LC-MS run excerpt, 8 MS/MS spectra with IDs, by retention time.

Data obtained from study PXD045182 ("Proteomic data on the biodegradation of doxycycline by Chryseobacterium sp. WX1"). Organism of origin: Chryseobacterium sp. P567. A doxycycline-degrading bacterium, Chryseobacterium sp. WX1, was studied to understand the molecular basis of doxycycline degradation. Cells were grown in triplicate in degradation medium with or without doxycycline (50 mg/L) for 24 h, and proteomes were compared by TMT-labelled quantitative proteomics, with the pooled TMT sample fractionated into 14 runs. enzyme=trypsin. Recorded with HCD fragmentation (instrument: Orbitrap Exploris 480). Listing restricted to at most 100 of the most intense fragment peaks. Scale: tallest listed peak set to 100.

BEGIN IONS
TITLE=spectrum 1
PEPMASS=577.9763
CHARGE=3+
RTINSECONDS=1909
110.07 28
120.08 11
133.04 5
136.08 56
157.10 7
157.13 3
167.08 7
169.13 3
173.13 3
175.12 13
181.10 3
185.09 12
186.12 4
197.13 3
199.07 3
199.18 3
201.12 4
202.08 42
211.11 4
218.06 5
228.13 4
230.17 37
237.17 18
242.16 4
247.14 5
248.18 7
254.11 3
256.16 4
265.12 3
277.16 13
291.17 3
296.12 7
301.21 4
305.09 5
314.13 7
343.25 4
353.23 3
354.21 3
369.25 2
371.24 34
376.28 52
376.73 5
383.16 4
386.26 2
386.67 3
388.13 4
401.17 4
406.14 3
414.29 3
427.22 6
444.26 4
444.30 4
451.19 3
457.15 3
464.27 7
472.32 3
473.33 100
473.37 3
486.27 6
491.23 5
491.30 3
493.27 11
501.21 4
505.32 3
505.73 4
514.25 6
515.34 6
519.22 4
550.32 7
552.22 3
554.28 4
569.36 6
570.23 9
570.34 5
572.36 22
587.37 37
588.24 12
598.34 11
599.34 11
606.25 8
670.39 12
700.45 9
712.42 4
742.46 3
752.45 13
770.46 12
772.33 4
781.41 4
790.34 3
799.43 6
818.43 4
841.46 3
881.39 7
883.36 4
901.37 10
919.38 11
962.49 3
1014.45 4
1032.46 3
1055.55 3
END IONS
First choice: C(+57.02)GSTLSPSELINPK(+229.16)
Match confidence: 99%
Next best: none
Modifications: carbamidomethylation on C1 and a TMT 6/10/11-plex tag on K14; Calculated mass: 1730.9076 Da; Explained intensity: 42%; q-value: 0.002; From protein: Methionine--tRNA ligase (metG, A0AAD0YSA4); Protein positions: 160-173; Precursor neutral mass: 1730.907 Da
Marked peaks: a1 at 133.04 | b2 at 218.06 | whole tag at 230.17 | y2^2 at 237.17 | internal-PSE-H2O at 296.12 | b3 at 305.09 | internal-PSE at 314.13 | y1 at 376.28 | b4-H2O at 388.13 | internal-SPSE at 401.17 | b4 at 406.14 | internal-PSEL at 427.22 | y2 at 473.33 | a5 at 491.23 | b5-H2O at 501.21 | b5 at 519.22 | y3-H2O at 569.36 | y3-NH3 at 570.34 | y3 at 587.37 | b6-H2O at 588.24 | b6 at 606.25 | y4 at 700.45 | b8-H2O at 772.33 | b8 at 790.34 | b9-H2O at 901.37 | b9 at 919.38 | b10-H2O at 1014.45 | b10 at 1032.46

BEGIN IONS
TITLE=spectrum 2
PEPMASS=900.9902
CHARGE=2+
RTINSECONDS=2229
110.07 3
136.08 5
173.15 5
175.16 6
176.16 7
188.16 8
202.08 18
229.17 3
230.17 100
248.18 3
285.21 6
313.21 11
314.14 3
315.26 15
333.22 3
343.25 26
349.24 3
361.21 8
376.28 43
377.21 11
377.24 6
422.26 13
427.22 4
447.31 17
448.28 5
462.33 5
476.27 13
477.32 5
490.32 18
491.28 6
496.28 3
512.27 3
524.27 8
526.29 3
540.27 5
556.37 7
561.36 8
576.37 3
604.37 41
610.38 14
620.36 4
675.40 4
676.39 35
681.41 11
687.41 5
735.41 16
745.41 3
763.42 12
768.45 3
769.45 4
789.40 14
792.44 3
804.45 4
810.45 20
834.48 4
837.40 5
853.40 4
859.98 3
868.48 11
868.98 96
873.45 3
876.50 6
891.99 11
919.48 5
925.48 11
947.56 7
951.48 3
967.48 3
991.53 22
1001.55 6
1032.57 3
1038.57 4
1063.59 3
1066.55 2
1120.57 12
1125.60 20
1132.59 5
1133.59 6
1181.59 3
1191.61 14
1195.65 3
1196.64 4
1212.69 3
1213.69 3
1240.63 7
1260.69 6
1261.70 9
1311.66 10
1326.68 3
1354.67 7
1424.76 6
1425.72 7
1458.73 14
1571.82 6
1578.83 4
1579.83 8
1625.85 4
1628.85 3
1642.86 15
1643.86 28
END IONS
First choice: (+229.16)-LFAN(+0.98)SIDEAYAK(+229.16)
Match confidence: 99%
Next best: none
Modifications: a TMT 6/10/11-plex tag on the N-terminus, deamidation on N4 and a TMT 6/10/11-plex tag on K12; Calculated mass: 1799.9711 Da; Explained intensity: 47%; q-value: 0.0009; From protein: F0F1 ATP synthase subunit epsilon (EU348_11315, A0A411DN04); Protein positions: 49-60; Precursor neutral mass: 1799.966 Da
Marked peaks: Y immonium at 136.08 | whole tag at 230.17 | a1 at 315.26 | b1 at 343.25 | y1 at 376.28 | y2 at 447.31 | a2 at 462.33 | b2 at 490.32 | b3 at 561.36 | y3 at 610.38 | b4 at 676.39 | y4 at 681.41 | b5-H2O at 745.41 | b5 at 763.42 | y5-H2O at 792.44 | y5 at 810.45 | b6 at 876.50 | precursor-H2O^2 at 891.99 | y6 at 925.48 | b7 at 991.53 | y7 at 1038.57 | b8 at 1120.57 | y8 at 1125.60 | b9 at 1191.61 | y9 at 1240.63 | y10 at 1311.66 | a10 at 1326.68 | b10 at 1354.67 | b11 at 1425.72 | y11 at 1458.73

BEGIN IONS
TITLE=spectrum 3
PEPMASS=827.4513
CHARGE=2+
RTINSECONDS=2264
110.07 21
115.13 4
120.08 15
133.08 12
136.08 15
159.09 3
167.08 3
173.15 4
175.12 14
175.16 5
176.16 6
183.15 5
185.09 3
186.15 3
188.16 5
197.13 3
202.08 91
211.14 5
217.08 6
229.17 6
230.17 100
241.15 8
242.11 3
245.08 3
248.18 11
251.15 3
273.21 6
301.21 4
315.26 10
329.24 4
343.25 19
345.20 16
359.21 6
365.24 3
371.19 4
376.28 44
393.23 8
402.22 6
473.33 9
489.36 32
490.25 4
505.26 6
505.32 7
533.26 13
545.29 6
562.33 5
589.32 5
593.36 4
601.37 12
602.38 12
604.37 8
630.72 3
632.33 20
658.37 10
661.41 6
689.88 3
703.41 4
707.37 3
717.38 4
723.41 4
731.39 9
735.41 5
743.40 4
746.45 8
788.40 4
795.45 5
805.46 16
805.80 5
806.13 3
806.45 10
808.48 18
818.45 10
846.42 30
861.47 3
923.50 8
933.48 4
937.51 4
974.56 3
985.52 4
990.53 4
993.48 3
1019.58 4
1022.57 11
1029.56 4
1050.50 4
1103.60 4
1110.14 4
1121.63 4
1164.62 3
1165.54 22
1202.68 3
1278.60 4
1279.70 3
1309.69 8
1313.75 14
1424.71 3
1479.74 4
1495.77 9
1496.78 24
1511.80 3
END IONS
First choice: (+229.16)-N(+0.98)GMVVDFGDIK(+229.16)
Match confidence: 99%
Next best: none
Modifications: a TMT 6/10/11-plex tag on the N-terminus, deamidation on N1 and a TMT 6/10/11-plex tag on K11; Calculated mass: 1652.8849 Da; Explained intensity: 40%; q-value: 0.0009; Precursor neutral mass: 1652.888 Da
Marked peaks: F immonium at 120.08 | whole tag at 230.17 | b1 at 345.20 | y1 at 376.28 | b2 at 402.22 | y2 at 489.36 | a3 at 505.26 | b3 at 533.26 | b4 at 632.33 | y4 at 661.41 | b5 at 731.39 | y5 at 808.48 | precursor-H2O^2 at 818.45 | b6 at 846.42 | y6 at 923.50 | b7 at 993.48 | y7 at 1022.57 | b8 at 1050.50 | y8 at 1121.63 | b9 at 1165.54 | b10 at 1278.60 | y10 at 1309.69

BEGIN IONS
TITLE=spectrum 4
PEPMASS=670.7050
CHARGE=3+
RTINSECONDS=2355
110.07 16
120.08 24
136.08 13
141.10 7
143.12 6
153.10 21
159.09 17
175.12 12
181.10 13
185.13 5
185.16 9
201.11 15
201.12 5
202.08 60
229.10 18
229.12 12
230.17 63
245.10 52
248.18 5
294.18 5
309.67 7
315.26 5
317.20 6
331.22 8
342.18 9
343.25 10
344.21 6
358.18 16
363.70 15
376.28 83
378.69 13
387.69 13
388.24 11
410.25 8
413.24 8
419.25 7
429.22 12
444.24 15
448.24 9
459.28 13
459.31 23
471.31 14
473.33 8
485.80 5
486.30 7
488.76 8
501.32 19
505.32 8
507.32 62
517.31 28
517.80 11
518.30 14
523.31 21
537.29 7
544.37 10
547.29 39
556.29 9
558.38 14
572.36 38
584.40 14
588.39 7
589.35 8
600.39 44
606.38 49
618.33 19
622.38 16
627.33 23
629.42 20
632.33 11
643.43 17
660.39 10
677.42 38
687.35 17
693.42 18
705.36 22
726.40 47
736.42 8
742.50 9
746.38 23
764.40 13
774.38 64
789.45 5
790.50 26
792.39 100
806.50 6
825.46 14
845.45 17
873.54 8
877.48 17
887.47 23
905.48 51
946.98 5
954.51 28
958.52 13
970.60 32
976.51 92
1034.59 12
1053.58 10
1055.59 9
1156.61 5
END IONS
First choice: (+229.16)-TTDASSIAPM(+15.99)LAVMK(+229.16)
Match confidence: 98%
Next best: none
Modifications: a TMT 6/10/11-plex tag on the N-terminus, oxidation on M10 and a TMT 6/10/11-plex tag on K15; Calculated mass: 2009.0943 Da; Explained intensity: 46%; Precursor neutral mass: 2009.093 Da
Marked peaks: whole tag at 230.17 | b1 at 331.22 | internal-PM(+15.99)L at 358.18 | y1 at 376.28 | internal-IAPM(+15.99) at 429.22 | y7-CH4SO^2 at 485.80 | y2 at 507.32 | y7^2 at 517.80 | y7^2 iso1 at 518.30 | b3 at 547.29 | y3 at 606.38 | b4 at 618.33 | y4-NH3 at 660.39 | y4 at 677.42 | b5-H2O at 687.35 | b5 at 705.36 | a6 at 764.40 | b6-H2O at 774.38 | y5 at 790.50 | b6 at 792.39 | y6-CH4SO at 873.54 | a7 at 877.48 | b7-H2O at 887.47 | b7 at 905.48 | y7-CH4SO at 970.60 | b8 at 976.51 | y7 at 1034.59 | b10-CH4SO at 1156.61

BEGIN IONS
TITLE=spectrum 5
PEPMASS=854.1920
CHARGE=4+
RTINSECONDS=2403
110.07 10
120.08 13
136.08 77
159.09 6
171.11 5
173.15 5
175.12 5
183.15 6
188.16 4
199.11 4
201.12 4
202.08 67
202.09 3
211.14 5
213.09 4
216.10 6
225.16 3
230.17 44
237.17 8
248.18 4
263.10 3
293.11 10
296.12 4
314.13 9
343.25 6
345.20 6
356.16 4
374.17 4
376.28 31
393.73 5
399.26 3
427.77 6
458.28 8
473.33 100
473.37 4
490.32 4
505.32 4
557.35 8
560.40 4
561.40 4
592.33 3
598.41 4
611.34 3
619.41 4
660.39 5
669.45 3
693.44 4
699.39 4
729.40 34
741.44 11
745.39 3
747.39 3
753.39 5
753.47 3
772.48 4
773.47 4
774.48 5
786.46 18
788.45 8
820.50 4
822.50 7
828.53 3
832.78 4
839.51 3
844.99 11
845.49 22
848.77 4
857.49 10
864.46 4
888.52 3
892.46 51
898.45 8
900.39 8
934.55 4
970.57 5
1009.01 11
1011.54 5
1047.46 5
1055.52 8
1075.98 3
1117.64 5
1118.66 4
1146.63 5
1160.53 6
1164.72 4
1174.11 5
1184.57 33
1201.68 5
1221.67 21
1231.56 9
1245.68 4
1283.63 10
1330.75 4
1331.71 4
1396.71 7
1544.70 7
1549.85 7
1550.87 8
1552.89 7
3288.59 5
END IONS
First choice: (+229.16)-DIVGDYYEVLPTDYGTHQFIAPTDPK(+229.16) via the M+1 peak
Match confidence: 99%
Next best: none
Modifications: a TMT 6/10/11-plex tag on the N-terminus and a TMT 6/10/11-plex tag on K26; Calculated mass: 3411.7280 Da; Explained intensity: 56%; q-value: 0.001; From protein: GNAT family N-acetyltransferase (EU348_10545, A0A411DMJ9); Protein positions: 690-715; Precursor neutral mass: 3412.739 Da (M+1 peak)
Marked peaks: H immonium at 110.07 | F immonium at 120.08 | Y immonium at 136.08 | internal-PT-CO at 171.11 | internal-LP-CO at 183.15 | internal-PT at 199.11 | internal-LP at 211.14 | internal-DP at 213.09 | whole tag at 230.17 | y2^2 at 237.17 | internal-YE at 293.11 | internal-PTD-H2O at 296.12 | internal-PTD at 314.13 | b1 at 345.20 | y1 at 376.28 | y5^2 at 393.73 | b2 at 458.28 | y2 at 473.33 | b3 at 557.35 | b5 at 729.40 | y5 at 786.46 | y6 at 857.49 | a6 at 864.46 | b6 at 892.46 | y7 at 970.57 | y16^2 at 1009.01 | b7 at 1055.52 | y8 at 1117.64 | b8 at 1184.57 | b9 at 1283.63 | b10 at 1396.71

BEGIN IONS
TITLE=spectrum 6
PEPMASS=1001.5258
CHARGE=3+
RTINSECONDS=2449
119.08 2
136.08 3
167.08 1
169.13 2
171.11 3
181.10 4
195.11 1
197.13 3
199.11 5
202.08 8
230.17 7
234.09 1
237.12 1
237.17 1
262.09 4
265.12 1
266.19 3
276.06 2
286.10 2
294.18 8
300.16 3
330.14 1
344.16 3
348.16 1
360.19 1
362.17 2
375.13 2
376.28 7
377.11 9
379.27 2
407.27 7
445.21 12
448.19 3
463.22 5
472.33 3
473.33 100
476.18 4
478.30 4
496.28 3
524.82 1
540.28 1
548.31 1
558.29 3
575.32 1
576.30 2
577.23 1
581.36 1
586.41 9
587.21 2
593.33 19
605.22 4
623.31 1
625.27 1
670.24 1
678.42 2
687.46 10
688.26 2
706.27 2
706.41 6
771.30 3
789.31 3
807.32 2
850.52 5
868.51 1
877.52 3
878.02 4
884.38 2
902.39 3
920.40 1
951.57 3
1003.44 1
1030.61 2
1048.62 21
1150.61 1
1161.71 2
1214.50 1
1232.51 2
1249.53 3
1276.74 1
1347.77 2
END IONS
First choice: TC(+57.02)DVETTITNNPPVIADLPTYTIPK(+229.16)
Match confidence: 99%
Next best: none
Modifications: carbamidomethylation on C2 and a TMT 6/10/11-plex tag on K25; Calculated mass: 3001.5521 Da; Explained intensity: 84%; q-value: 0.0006; From protein: T9SS type A sorting domain-containing protein (EU348_02115, A0A411DI31); Protein positions: 436-460; Precursor neutral mass: 3001.556 Da
Marked peaks: Y immonium at 136.08 | internal-PV-CO at 169.13 | internal-PT-CO at 171.11 | internal-PT-H2O at 181.10 | internal-PP at 195.11 | internal-PV at 197.13 | internal-PT at 199.11 | whole tag at 230.17 | a2 at 234.09 | internal-TY-CO at 237.12 | y2^2 at 237.17 | b2 at 262.09 | internal-TY at 265.12 | internal-C(+57.02)D at 276.06 | internal-PPV at 294.18 | internal-IAD at 300.16 | internal-TNN at 330.14 | internal-PTY-H2O at 344.16 | internal-PTY at 362.17 | internal-C(+57.02)DV at 375.13 | y1 at 376.28 | b3 at 377.11 | internal-PPVI at 407.27 | a4 at 448.19 | internal-PTYT at 463.22 | y2 at 473.33 | b4 at 476.18 | internal-PPVIA at 478.30 | internal-PVIAD at 496.28 | y7^2 at 524.82 | internal-PTYTI at 576.30 | a5 at 577.23 | y8^2 at 581.36 | y3 at 586.41 | b5-H2O at 587.21 | internal-PPVIAD at 593.33 | b5 at 605.22 | y4 at 687.46 | b6-H2O at 688.26 | b6 at 706.27 | b7-H2O at 789.31 | b7 at 807.32 | y5 at 850.52 | y14-H2O^2 at 868.51 | y14^2 at 877.52 | y14^2 iso1 at 878.02 | b8-H2O at 902.39 | b8 at 920.40 | y6 at 951.57 | b9-H2O at 1003.44 | y7-H2O at 1030.61 | y7 at 1048.62 | y8 at 1161.71 | b11-NH3 at 1232.51 | b11 at 1249.53 | y9 at 1276.74 | y10 at 1347.77

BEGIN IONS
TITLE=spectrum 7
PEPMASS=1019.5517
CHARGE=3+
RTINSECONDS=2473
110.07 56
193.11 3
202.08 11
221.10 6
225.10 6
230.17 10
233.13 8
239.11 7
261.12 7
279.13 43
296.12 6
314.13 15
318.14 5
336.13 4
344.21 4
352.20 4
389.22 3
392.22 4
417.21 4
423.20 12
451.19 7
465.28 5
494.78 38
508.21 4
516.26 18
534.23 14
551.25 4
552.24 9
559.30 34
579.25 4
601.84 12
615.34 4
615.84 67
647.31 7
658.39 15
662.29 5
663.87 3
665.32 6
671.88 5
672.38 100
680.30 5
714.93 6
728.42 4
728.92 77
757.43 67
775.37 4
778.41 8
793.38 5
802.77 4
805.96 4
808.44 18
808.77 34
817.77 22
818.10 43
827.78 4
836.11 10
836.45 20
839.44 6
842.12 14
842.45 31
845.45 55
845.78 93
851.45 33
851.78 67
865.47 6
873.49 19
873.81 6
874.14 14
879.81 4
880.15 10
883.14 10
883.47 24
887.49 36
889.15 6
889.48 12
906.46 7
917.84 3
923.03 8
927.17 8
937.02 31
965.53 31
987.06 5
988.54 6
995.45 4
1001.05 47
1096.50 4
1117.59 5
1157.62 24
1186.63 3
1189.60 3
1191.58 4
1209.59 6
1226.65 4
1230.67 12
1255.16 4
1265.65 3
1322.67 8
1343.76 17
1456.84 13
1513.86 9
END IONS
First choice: (+229.16)-NGDK(+229.16)DELILGPYVGAPTDHTIIPY
Match confidence: 99%
Next best: none
Modifications: a TMT 6/10/11-plex tag on the N-terminus and a TMT 6/10/11-plex tag on K4; Calculated mass: 3055.6272 Da; Explained intensity: 52%; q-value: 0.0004; Precursor neutral mass: 3055.633 Da
Marked peaks: H immonium at 110.07 | internal-HT-H2O at 221.10 | whole tag at 230.17 | internal-HT at 239.11 | y2-H2O at 261.12 | y2 at 279.13 | internal-PTD-H2O at 296.12 | internal-PTD at 314.13 | internal-GPY at 318.14 | b1 at 344.21 | internal-HTI at 352.20 | y3 at 392.22 | internal-GPYV at 417.21 | internal-PTDH at 451.19 | internal-HTII at 465.28 | b5^2 at 494.78 | b3 at 516.26 | internal-PTDHT at 552.24 | b6^2 at 559.30 | b7^2 at 615.84 | b8-NH3^2 at 663.87 | internal-PTDHTI at 665.32 | b8^2 at 672.38 | b9^2 at 728.92 | b10^2 at 757.43 | b11^2 at 805.96 | b12^2 at 887.49 | b13^2 at 937.02 | b14^2 at 965.53 | b5 at 988.54 | b15^2 at 1001.05 | b6 at 1117.59 | b18^2 at 1157.62 | b7 at 1230.67 | y12-H2O at 1265.65 | b8 at 1343.76 | b9 at 1456.84 | b10 at 1513.86

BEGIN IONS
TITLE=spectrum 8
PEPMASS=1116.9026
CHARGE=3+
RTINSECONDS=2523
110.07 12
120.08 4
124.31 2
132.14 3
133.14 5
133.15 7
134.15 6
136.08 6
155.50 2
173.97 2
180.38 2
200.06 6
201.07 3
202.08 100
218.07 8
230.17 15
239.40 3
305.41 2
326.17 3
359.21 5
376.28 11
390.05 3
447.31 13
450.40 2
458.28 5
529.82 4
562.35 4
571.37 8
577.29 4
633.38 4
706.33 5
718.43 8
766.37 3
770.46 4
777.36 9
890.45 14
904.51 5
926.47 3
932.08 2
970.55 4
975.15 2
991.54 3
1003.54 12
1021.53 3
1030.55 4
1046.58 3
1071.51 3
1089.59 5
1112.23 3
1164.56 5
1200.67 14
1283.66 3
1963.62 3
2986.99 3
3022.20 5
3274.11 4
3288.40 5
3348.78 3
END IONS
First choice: (+229.16)-EVIFWSANDYLGLC(+57.02)NHPEVIEADAK(+229.16)
Match confidence: 90%
Next best: none
Modifications: a TMT 6/10/11-plex tag on the N-terminus, carbamidomethylation on C14 and a TMT 6/10/11-plex tag on K25; Calculated mass: 3347.6902 Da; Explained intensity: 31%; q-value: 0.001; Precursor neutral mass: 3347.686 Da
Marked peaks: H immonium at 110.07 | F immonium at 120.08 | Y immonium at 136.08 | whole tag at 230.17 | internal-PEV at 326.17 | b1 at 359.21 | y1 at 376.28 | y2 at 447.31 | b2 at 458.28 | y3 at 562.35 | b3 at 571.37 | y4 at 633.38 | b4 at 718.43 | b5 at 904.51 | b6 at 991.54 | y9 at 1200.67